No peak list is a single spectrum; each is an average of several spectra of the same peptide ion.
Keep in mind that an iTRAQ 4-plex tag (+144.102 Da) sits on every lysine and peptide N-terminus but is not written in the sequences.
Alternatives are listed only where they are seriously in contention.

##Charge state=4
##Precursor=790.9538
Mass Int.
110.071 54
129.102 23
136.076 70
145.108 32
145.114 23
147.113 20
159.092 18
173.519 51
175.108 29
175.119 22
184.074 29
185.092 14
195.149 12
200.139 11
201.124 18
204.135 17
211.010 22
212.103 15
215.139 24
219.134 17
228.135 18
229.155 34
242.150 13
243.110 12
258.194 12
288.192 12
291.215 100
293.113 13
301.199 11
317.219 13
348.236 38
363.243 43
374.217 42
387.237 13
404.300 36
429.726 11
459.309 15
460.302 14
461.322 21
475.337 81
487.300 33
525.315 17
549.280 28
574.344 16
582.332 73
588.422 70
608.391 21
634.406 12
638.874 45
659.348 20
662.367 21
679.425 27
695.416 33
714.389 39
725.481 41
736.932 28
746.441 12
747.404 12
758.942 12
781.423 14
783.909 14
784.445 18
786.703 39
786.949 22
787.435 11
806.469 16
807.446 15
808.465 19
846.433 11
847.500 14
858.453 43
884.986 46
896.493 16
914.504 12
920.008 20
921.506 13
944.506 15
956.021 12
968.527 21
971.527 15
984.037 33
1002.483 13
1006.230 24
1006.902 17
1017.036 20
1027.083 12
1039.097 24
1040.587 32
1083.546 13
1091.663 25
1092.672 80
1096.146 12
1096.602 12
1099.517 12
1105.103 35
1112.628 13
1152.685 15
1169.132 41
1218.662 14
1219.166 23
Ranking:
1. IETQNQLLGIADRLEAGLEQVHLALK (confidence 99%)
Formula: C134[13C]6H238N38[15N]2O42 | Calculated mass: 3159.7859 Da | Intensity explained: 34% | Bond coverage: 16 of 25 | Stretches of unproven order: T3-Q6, G9-D12, R13-E15, A16-G17
Peak identities: H immonium = 110.071, cleaved tag = 145.108, int(GIA) = 242.150, b1 = 258.194, y1 = 291.215, y5²⁺ = 363.243, b2 = 387.237, y2 = 404.300, y3 = 475.337, y14³⁺ = 574.344, y4 = 588.422, y5 = 725.481, parent-NH3⁴⁺ = 786.703, parent-NH3⁴⁺ M+1 = 786.949, b6 = 858.453, b15²⁺ = 920.008, b7 = 971.527, b17²⁺ = 984.037, y18²⁺ = 1039.097, b18²⁺ = 1040.587, b19-NH3²⁺ = 1096.602, b19²⁺ = 1105.103, b20²⁺ = 1169.132, b21²⁺ = 1218.662, b21²⁺ M+1 = 1219.166

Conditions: The analysed material came from Plasmodium falciparum. For these spectra the fragmentation method was HCD.